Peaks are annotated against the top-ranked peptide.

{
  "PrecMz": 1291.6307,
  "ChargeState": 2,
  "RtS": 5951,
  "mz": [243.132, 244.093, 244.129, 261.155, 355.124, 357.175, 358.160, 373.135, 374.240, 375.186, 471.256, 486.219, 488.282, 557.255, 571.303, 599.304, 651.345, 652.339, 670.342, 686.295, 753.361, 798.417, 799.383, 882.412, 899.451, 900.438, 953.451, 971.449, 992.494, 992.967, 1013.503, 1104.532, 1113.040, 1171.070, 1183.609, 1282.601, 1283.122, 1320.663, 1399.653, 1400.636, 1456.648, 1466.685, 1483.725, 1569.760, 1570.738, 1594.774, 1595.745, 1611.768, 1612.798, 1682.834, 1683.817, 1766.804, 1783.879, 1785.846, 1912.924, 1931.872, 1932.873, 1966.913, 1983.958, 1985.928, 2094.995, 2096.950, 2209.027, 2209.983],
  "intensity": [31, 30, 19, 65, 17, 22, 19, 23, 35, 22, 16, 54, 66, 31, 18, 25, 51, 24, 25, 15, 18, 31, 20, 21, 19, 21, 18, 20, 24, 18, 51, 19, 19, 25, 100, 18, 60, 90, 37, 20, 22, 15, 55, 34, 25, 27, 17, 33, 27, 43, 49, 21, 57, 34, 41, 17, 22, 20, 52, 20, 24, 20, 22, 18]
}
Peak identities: 261.155 -> y(2) +NK; 374.240 -> y(3) +L; 488.282 -> y(4) +N; 651.345 -> y(5) +Y; 798.417 -> y(6) +F; 899.451 -> y(7) +T; 1013.503 -> y(8) +N; 1183.609 -> y(10) +GI; 1320.663 -> y(11) +H; 1483.725 -> y(12) +Y; 1611.768 -> y(13) +Q; 1682.834 -> y(14) +A; 1783.879 -> y(15) +T; 1912.924 -> y(16) +E; 1983.958 -> y(17) +A; 992.494 -> y(17)^2; 1113.040 -> y(19)^2 +QL; 243.132 -> b(2) +IE; 358.160 -> b(3) +D; 486.219 -> b(4) +Q; 599.304 -> b(5) +L; 670.342 -> b(6) +A; 799.383 -> b(7) +E; 900.438 -> b(8) +T; 971.449 -> b(9) +A; 1399.653 -> b(12) +QYH; 1456.648 -> b(13) +G; 1569.760 -> b(14) +I; 1683.817 -> b(15) +N; 2094.995 -> b(18) +TFY; 2209.027 -> b(19) +N; 244.129 -> y(2)-NH3; 471.256 -> y(4)-NH3; 1466.685 -> y(12)-NH3; 1594.774 -> y(13)-NH3; 1966.913 -> y(17)-NH3; 1104.532 -> y(19)-NH3^2; 652.339 -> b(6)-H2O; 882.412 -> b(8)-H2O; 953.451 -> b(9)-H2O; 1766.804 -> b(16)-H2O; 1282.601 -> precursor-H2O^2; 1283.122 -> precursor-NH3^2; 244.093 -> internal DQ; 355.124 -> internal EDQ-H2O; 357.175 -> internal DQL; 373.135 -> internal EDQ
Call: IEDQLAETAQYHGINTFYNLNK
Match confidence: 99%
Modified residues: none
Molecular formula: C115H172N30O38
Mass error: +0.8 ppm
Matched intensity: 81%
Bond coverage: 19 of 21
Protein match: Enolase (eno, A0ABN3ZFQ3)
Protein positions: 409-430
Protein's organism: Bacillus atrophaeus
Observed mass: 2581.247 Da
Residues whose order the peaks leave open: I1-E2, N21-K22

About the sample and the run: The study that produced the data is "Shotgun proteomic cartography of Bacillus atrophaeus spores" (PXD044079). Source organism: Bacillus atrophaeus ATCC 9372. Conditions of this sample: strain: ATCC 9372; material: spores; extract: SDS-PAGE single band, trypsin digest. Protein cleavage by trypsin. Instrument | Q Exactive HF.